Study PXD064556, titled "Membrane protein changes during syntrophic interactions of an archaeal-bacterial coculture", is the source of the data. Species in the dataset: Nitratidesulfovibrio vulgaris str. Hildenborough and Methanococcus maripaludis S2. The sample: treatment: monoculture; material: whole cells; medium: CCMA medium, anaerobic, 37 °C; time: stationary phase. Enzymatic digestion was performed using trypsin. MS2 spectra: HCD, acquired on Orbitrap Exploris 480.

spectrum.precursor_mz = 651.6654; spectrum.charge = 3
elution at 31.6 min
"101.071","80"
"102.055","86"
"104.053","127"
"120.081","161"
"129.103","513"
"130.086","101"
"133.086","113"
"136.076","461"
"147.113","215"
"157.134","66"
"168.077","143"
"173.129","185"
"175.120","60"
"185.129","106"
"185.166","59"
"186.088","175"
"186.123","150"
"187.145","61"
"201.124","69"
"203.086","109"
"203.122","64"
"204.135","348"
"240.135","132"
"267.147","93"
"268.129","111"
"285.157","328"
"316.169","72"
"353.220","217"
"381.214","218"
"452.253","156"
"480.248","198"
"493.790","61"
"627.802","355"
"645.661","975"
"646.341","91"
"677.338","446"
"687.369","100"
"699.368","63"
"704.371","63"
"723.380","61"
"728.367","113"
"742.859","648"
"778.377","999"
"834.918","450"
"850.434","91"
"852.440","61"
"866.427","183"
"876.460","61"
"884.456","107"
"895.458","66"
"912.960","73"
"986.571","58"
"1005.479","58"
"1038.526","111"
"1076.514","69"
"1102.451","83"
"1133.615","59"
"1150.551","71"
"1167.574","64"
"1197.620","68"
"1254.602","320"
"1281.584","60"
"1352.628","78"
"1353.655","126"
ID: QGVIAMVSESTRVDFEGK [very high]
Mods: none
Calculated mass: 1951.9673 Da
Precursor error: +3.6 ppm
Neutral mass: 1951.974 Da
Order taken from the database: S10-D14, F15-E16
Labelled peaks: {"101.071": "a1", "102.055": "immonium E", "104.053": "immonium M", "120.081": "immonium F", "129.103": "y1-H2O", "130.086": "y1-NH3", "147.113": "y1", "157.134": "internal-IA-CO", "168.077": "b2-H2O", "185.129": "internal-IA", "186.088": "b2", "186.123": "y2-H2O", "203.086": "internal-AM", "204.135": "y2", "267.147": "b3-H2O", "268.129": "b3-NH3", "285.157": "b3", "316.169": "internal-IAM", "381.214": "b4-NH3", "452.253": "b5-NH3", "480.248": "y4", "627.802": "y11²⁺", "645.661": "p-H2O³⁺", "677.338": "y12²⁺", "728.367": "b14-H2O²⁺", "742.859": "y13²⁺", "778.377": "y14²⁺", "834.918": "y15²⁺", "866.427": "b16-H2O²⁺", "884.456": "y16²⁺", "912.960": "y17²⁺", "1038.526": "y9", "1150.551": "y10-NH3", "1167.574": "y10", "1254.602": "y11", "1353.655": "y12"}